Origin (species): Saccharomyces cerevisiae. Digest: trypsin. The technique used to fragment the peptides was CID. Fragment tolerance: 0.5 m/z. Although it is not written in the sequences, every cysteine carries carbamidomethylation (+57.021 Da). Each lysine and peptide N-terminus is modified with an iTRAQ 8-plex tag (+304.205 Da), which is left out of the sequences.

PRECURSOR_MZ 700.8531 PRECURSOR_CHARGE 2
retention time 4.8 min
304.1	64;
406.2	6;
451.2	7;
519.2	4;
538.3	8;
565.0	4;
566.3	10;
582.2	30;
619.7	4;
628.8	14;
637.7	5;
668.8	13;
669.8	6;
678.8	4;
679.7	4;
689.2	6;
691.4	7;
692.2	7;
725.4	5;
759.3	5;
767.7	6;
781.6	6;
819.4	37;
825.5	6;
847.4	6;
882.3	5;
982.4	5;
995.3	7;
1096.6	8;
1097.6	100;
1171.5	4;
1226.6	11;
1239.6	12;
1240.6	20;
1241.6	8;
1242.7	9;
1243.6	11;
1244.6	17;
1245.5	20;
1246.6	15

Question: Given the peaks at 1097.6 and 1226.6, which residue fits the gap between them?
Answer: A gap of 129.0 fits glutamate (E), residue mass 129.0.

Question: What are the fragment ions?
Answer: y2 304.1 | b1 406.2 | b2 519.2 | y4 582.2 | b5 819.4 | y7 882.3 | b6 982.4 | y8 995.3 | b7 1097.6 | b8 1226.6

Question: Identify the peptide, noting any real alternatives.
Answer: TLGQDYDER
Est. probability: 0.99

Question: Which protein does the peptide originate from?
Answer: Prohibitin-2 (PHB2, P50085), residues 140 to 148.

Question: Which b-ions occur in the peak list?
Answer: b1, b2, b5, b6, b7 and b8.